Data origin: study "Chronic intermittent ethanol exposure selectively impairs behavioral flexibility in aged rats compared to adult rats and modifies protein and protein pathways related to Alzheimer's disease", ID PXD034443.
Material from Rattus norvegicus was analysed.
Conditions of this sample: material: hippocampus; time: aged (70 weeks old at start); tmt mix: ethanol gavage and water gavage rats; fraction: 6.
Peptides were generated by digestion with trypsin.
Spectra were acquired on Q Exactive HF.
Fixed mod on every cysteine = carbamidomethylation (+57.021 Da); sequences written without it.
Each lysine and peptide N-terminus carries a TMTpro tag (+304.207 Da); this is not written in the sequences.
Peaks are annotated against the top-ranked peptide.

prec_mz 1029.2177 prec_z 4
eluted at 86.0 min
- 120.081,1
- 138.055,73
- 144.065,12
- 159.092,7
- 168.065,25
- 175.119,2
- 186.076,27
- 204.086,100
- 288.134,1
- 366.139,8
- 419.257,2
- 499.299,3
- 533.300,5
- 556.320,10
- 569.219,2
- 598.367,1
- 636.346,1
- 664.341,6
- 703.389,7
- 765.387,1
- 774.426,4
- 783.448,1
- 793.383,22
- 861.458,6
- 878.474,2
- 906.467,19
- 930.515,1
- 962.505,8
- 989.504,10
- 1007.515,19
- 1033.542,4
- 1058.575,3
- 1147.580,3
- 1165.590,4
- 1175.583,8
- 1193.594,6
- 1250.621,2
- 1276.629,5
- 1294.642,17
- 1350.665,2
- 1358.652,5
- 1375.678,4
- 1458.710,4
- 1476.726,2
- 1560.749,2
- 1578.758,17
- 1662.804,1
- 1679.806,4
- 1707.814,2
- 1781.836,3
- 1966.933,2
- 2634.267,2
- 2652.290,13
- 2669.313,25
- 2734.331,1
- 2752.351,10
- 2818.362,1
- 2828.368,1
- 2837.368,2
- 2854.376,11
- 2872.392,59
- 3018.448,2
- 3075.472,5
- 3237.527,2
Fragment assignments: 120.08 (imm F); 138.06 (oxonium HexNAc fragment); 144.07 (oxonium HexNAc fragment); 159.09 (imm W); 168.07 (oxonium HexNAc-2H2O); 175.12 (y1); 186.08 (oxonium HexNAc-H2O); 204.09 (oxonium HexNAc); 288.13 (internal TW); 366.14 (oxonium HexHexNAc); 419.26 (b1); 499.30 (y4); 533.30 (b2); 556.32 (y5); 636.35 (a3); 664.34 (b3); 703.39 (y6); 765.39 (a4); 774.43 (y7); 793.38 (b4); 861.46 (y8); 878.47 (a5); 906.47 (b5); 962.51 (y9); 989.50 (b6-H2O); 1007.52 (b6); 1033.54 (y10); 1147.58 (y11); 1175.58 (b7-H2O); 1193.59 (b7); 1276.63 (b8-H2O); 1294.64 (b8); 1358.65 (y13-NH3); 1375.68 (y13); 1458.71 (y14-H2O); 1476.73 (y14); 1662.80 (y15); 1707.81 (b12); 1966.93 (b15); 2669.31 (Y0); 2872.39 (Y1); 3018.45 (Y1+Fuc); 3075.47 (Y2); 3237.53 (Y3)
Peptide: NNMEITWTPMN[Glycan:HexNAc4Hex3Fuc1]ATSAFGPNLR
P(correct): 0.90
Monoisotopic mass: 4112.8401 Da
Mass error: +0.4 ppm
Share of listed intensity explained: 86%
Cleavages seen: 17 of 20
Organism: Rattus norvegicus